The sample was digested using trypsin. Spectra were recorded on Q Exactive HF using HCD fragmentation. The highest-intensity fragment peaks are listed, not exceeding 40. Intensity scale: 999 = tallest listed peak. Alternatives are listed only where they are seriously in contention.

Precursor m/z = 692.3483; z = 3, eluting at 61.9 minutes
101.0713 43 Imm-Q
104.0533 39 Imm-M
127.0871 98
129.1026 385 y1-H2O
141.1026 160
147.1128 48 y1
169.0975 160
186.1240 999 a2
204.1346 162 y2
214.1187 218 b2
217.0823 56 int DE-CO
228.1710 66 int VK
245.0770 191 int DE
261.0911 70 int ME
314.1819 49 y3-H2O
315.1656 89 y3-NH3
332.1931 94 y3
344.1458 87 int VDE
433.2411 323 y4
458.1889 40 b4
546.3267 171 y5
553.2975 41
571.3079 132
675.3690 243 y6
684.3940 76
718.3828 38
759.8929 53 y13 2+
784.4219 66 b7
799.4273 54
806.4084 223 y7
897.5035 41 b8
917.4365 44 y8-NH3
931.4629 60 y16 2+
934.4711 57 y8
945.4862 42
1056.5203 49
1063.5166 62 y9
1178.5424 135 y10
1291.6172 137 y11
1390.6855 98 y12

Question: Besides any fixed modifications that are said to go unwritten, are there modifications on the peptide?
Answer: No reportable modification.

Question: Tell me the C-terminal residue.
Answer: Lysine [K].

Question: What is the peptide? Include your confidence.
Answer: NVDEVKVIDEQMEITQGK 0.99